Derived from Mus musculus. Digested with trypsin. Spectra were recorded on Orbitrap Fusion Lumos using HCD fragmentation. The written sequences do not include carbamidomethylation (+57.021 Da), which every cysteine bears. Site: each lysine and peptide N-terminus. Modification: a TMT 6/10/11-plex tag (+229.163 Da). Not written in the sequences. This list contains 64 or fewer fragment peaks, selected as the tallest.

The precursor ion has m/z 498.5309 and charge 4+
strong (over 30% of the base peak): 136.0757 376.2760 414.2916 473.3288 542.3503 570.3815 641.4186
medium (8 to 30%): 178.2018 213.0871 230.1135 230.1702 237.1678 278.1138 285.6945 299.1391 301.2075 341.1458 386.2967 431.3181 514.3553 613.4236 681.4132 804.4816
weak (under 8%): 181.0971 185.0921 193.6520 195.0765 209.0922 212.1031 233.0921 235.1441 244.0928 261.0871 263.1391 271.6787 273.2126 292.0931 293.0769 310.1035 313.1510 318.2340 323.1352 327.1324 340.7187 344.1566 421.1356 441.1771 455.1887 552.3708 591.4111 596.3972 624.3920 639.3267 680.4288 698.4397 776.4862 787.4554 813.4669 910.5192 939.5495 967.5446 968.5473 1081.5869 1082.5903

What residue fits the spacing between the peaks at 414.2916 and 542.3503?
Between the peaks lies a gap of 128.0587, matching glutamine (Q), for which the residue mass is 128.0586.

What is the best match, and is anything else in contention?
AIQVYYNPDQPPK (confidence 99%)

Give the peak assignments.
- 473.33: y2
- 542.35: b3
- 136.08: immonium Y
- 641.42: b4
- 570.38: y3
- 376.28: y1
- 414.29: b2
- 301.21: b1
- 804.48: b5
- 230.17: whole tag
- 341.15: internal-PDQ
- 285.69: y3 2+
- 681.41: y4-NH3
- 213.09: internal-PD
- 613.42: a4
- 299.14: internal-YY-CO
- 237.17: y2 2+
- 386.30: a2
- 514.36: a3
- 278.11: internal-YN
- 968.55: b6 M+1
- 273.21: a1
- 967.54: b6
- 1082.59: b7 M+1
- 327.13: internal-YY
- 185.09: internal-PD-CO
- 1081.59: b7
- 212.10: internal-NP
- 624.39: b4-NH3
- 441.18: internal-YYN
- 776.49: a5
- 910.52: y6
- 787.46: b5-NH3
- 698.44: y4
- 552.37: y3-H2O
- 680.43: y4-H2O
- 235.14: internal-VY-CO
- 455.19: internal-NPDQ
- 263.14: internal-VY
- 813.47: y5
- 939.55: a6
- 244.09: internal-DQ

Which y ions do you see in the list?
y1, y2, y3, y4, y5 and y6.

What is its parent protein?
Fibrinogen gamma chain (Fgg, Q8VCM7), residues 88 to 100.